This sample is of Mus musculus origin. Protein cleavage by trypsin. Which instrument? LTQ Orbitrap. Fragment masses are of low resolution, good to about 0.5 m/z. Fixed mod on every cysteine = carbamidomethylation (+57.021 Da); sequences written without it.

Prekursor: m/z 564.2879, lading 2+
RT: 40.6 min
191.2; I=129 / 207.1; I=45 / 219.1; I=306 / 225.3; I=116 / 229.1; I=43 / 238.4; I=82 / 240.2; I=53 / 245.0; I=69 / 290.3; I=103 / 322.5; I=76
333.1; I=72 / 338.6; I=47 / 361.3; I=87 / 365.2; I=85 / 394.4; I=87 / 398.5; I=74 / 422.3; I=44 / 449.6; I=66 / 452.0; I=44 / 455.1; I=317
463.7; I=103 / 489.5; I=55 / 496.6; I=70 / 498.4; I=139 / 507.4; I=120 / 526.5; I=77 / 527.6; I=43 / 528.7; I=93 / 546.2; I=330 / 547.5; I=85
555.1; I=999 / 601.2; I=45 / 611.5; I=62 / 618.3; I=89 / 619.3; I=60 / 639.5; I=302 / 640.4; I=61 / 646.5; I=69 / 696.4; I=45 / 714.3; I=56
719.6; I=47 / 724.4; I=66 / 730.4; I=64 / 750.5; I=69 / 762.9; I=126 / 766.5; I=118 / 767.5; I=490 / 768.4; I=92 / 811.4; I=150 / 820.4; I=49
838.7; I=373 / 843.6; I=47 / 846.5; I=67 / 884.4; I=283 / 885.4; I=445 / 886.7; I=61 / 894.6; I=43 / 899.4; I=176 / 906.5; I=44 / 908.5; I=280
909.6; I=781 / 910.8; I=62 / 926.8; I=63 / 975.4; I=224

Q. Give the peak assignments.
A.
mz,ion
639.5,y5
767.5,y6
838.7,y7
909.6,y8
219.1,b2
290.3,b3
361.3,b4
489.5,b5
618.3,b6
846.5,b8
975.4,b9
750.5,y6-NH3
191.2,a2
555.1,p-H2O 2+
640.4,y5 iso1
768.4,y6 iso1
910.8,y8 iso1

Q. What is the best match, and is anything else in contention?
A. AFAAQEDLEK[+6.0201] (almost certain)

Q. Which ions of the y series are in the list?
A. y5, y6, y7 and y8.

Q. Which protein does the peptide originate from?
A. Radixin (Rdx, P26043), residues 449 to 458.